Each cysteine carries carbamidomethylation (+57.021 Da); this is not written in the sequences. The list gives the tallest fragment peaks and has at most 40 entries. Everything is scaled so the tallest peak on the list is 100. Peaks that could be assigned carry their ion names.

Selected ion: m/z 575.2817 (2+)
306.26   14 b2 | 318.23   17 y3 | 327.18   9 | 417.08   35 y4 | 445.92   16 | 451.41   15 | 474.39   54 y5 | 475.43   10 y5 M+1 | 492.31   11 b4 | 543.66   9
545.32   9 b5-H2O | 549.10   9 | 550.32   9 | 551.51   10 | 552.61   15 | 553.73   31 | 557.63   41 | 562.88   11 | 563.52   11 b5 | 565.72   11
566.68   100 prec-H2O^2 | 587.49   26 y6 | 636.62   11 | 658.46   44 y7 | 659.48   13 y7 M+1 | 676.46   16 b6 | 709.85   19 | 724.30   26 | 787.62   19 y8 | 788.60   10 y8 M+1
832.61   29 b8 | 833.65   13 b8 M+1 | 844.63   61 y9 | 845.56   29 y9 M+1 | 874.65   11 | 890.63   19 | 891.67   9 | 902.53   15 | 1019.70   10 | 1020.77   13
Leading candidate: SW[Dioxidation]GEALGVNGK
Certainty: 0.90
PTMs: dioxidation on W2
Mass error: +2.3 ppm
Matched intensity: 62%
Order taken from the database: S1-W2, N9-K11

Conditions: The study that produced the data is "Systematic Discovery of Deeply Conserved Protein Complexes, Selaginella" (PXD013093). The sample comes from Selaginella moellendorffii. Conditions of this sample: run type: fraction series; material: green tissue; extract: native protein extract, size exclusion chromatography; fraction: SEC fraction 30. Digestion of the proteins employed trypsin. MS used: Orbitrap Fusion Lumos. Fragment tolerance: 0.5 m/z.